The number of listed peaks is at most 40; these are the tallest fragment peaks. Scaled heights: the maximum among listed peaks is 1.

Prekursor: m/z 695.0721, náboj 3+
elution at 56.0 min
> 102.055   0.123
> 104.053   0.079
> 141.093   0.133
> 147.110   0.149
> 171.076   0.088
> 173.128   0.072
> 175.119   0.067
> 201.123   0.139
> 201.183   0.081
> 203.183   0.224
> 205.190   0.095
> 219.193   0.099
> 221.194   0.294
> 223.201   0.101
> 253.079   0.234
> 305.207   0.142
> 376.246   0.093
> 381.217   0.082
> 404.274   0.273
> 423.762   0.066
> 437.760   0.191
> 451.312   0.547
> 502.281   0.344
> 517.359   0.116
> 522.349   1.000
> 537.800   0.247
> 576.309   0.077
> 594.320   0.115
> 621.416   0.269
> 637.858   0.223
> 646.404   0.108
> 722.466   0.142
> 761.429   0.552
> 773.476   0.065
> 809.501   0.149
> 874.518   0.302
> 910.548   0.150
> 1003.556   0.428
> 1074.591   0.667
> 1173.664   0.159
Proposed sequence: (itraq8)-VLEDIEAVTSTVAK(itraq8) - 99%
Theoretical neutral mass: 2082.2034 Da
Precursor error: -4.3 ppm
Share of listed intensity explained: 61%
Source protein: Putative mucin-5AC (C7M84_005233, A0A423TI79)
Protein positions: 223-236
Organism: Penaeus vannamei
Cleavage: one end was not made by the enzyme
Ion assignments: 522.35 is y2; 1074.59 is b7; 761.43 is b4; 451.31 is y1; 1003.56 is b6; 874.52 is b5; 404.27 is b1; 621.42 is y3; 1173.66 is b8; 910.55 is y6; 809.50 is y5; 722.47 is y4; 201.12 is int. VT; 102.06 is imm(E); 517.36 is b2; 646.40 is b3; 173.13 is int. VT-CO

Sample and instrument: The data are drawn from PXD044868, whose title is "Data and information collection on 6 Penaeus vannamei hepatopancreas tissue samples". The sample material stems from Penaeus vannamei. Sample conditions: material: hepatopancreas; treatment: white spot syndrome virus infection; time: 12 h post infection. The proteins underwent trypsin digestion. Instrument of acquisition: Q Exactive HF.